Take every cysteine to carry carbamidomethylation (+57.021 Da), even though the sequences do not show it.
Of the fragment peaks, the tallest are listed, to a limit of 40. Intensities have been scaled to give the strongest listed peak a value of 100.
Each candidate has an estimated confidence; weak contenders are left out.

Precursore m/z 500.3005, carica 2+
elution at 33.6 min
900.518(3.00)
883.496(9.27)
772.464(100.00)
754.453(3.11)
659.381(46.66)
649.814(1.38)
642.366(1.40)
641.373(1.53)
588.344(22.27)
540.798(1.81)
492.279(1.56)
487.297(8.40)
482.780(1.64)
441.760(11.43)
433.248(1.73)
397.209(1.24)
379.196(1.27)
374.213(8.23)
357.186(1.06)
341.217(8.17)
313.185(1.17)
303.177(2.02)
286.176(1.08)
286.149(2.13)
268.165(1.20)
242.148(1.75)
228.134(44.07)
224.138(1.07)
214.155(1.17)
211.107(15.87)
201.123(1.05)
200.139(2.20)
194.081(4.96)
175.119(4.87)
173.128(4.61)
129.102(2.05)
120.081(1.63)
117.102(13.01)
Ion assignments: y1 +R 175.119 | y2 +Q 303.177 | y3 +A 374.213 | y4 +L 487.297 | y5 +T 588.344 | y6 +A 659.381 | y7 +L 772.464 | y8 +Q 900.518 | b2 +VQ 228.134 | b3 +L 341.217 | y2-NH3 286.149 | y3-NH3 357.186 | y6-H2O 641.373 | y7-H2O 754.453 | y8-NH3 883.496 | y8-H2O²⁺ 441.760 | b2-NH3 211.107 | a2 200.139 | int. QL-CO 214.155 | int. QL 242.148 | int. LAT-H2O 268.165 | int. LAT 286.176 | int. QLA 313.185
First choice: VQLATLAQR
P(correct): 0.99
Formula: C43H78N14O13 | Theoretical neutral mass: 998.5873 Da | Protein match: Lipid droplet-regulating VLDL assembly factor AUP1 (AUP1, Q9Y679) | Protein positions: 295-303 | Protein's organism: Homo sapiens | Precursor neutral mass: 998.586 Da | Residues whose order the peaks leave open: none

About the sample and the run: The sample originates from Homo sapiens. Fragment ions were generated by HCD.